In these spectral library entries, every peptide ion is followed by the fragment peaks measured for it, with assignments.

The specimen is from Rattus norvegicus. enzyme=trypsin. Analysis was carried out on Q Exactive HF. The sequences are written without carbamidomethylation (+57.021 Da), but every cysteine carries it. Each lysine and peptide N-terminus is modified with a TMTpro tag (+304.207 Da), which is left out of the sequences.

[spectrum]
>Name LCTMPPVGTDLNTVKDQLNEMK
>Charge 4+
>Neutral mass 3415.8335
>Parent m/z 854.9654
110.0713[6%]
120.0809[6%]
136.0758[4%]
175.1190[3%]
230.1703[7%]
266.1866[4%]
305.2148[7%] intact tag
323.2252[5%]
351.2029[4%] int PPVG
388.2882[5%]
418.2989[11%] b1
451.3204[24%] y1
497.2001[4%]
567.2777[15%] int PPVGTD
570.3573[4%]
582.3611[15%] y2
587.3585[12%]
635.3513[4%]
651.3824[4%] a3
661.3676[11%] b3-H2O
679.3777[47%] b3
711.4048[7%] y3
766.3907[5%]
782.4227[18%] a4
792.4067[13%] b4-H2O
809.4167[4%]
810.4176[100%] b4
825.4473[18%] y4
904.5458[4%]
938.5324[6%] y5
1049.5682[3%] y6-NH3
1062.5248[5%]
1066.5916[7%] y6
1083.5754[7%]
1096.5229[3%]
1103.5890[7%] b7
1132.5762[3%]
1155.6523[9%]
1181.6183[5%] y7
1194.5673[4%]
1376.6892[4%] b10
1457.8009[4%]
1541.8500[7%]
1613.9203[17%] y8
1707.8948[8%]
1712.9875[10%] y9
1814.0410[8%] y10
1911.0538[3%] y11-NH3
1928.0802[13%] y11
2041.1648[8%] y12
2156.1960[4%] y13
2257.2368[3%] y14
2297.2388[4%] y15-NH3
2314.2605[13%] y15
2433.2949[9%]
2451.3127[16%]
2492.3645[7%] y17-H2O
2509.3745[4%]
2510.3843[10%] y17
2589.4126[19%] y18-H2O
2607.4331[50%] y18
2665.3091[4%]
2963.4856[3%]
3173.6121[6%]
Chance of being right: 99%

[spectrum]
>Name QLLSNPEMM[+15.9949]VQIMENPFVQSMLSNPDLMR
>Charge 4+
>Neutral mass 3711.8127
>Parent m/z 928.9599
120.0808[21%] imm F
175.1190[8%] y1
217.1334[10%] int PF-CO
227.1028[21%] int PE
245.1286[9%] int PF
348.2569[39%]
358.1709[9%]
419.2433[18%] y3
433.2731[24%] b1
451.3202[22%]
463.2840[8%]
505.1782[10%] int PEMM[+15.9949]
508.3417[44%]
546.3580[24%] b2
562.3524[57%]
609.3891[45%]
631.3240[35%] y5
659.4417[38%] b3
680.4271[37%]
690.3748[42%]
728.4638[11%] b4-H2O
732.3047[8%] int PEMM[+15.9949]VQ
745.3670[24%] y6
746.4738[26%] b4
788.4492[13%]
809.4695[31%]
830.4688[8%]
832.3983[54%] y7
842.5055[20%] b5-H2O
845.4691[33%]
858.4646[56%]
860.5162[100%] b5
880.5067[44%]
901.5068[30%]
911.4777[12%]
945.4827[52%] y8
957.5684[9%] b6
964.5440[9%]
992.5371[55%]
1069.5862[20%] b7-NH3
1076.5233[26%] y9
1086.6122[59%] b7
1105.6226[61%]
1121.6515[8%]
1163.5547[42%] y10
1174.6436[14%]
1192.6549[20%]
1217.6519[31%] b8
1274.5938[13%] y11-NH3
1291.6136[38%] y11
1303.6869[17%]
1321.6973[24%]
1347.6639[8%] b9-NH3
1364.6875[25%] b9
1390.6813[17%] y12
1434.7810[27%]
1517.8199[10%]
1535.8315[23%]
1634.8031[17%] y14
1704.8986[14%] b12
1757.0326[20%]
1773.9314[10%]
1791.9463[22%]
1905.0308[19%]
Chance of being right: 90%
Close rivals: QLLSNPEM[+15.9949]MVQIMENPFVQSMLSNPDLMR | 5%